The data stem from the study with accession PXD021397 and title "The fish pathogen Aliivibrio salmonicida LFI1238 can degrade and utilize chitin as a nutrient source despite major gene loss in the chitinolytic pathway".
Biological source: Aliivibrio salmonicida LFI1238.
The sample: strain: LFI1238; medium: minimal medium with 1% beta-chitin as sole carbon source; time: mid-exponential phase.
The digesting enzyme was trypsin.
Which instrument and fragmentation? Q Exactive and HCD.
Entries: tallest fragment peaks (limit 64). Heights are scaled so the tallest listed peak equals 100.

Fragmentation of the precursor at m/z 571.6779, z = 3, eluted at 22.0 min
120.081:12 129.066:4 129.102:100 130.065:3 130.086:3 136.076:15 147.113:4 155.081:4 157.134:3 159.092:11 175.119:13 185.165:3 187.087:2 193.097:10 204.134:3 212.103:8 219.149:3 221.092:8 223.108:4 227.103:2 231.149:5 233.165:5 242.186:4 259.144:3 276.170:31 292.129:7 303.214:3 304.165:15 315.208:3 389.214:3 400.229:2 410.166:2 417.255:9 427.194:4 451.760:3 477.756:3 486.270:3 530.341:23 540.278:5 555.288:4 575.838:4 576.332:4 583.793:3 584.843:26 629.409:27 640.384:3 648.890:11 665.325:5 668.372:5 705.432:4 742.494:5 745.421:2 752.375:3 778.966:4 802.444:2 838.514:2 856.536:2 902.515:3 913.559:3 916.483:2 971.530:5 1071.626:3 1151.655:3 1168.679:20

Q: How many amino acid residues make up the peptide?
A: Peptide length = 15 residues.

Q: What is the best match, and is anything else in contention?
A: [Carbamidomethyl]-VFIKPGTGNIVINKR
Confidence: 85%
Next best: -

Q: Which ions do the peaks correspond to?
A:
a1: 129.102
a2: 276.170
y5: 629.409
y11^2: 584.843
y4: 530.341
y11: 1168.679
b2: 304.165
y1: 175.119
immonium F: 120.081
b12^2: 648.890
int PGTGNI: 540.278
b9: 971.530
y6: 742.494
y11-NH3^2: 576.332
int IK: 242.186
int PGTGN: 427.194
y13^2: 705.432
int PG: 155.081
y14^2: 778.966
y11-H2O^2: 575.838
y5^2: 315.208
y8: 913.559
b9^2: 486.270
y10: 1071.626
y2: 303.214
b9-NH3^2: 477.756
y11-NH3: 1151.655
y7: 856.536
y3-NH3: 400.229

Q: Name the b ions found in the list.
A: b2, b9 and b12.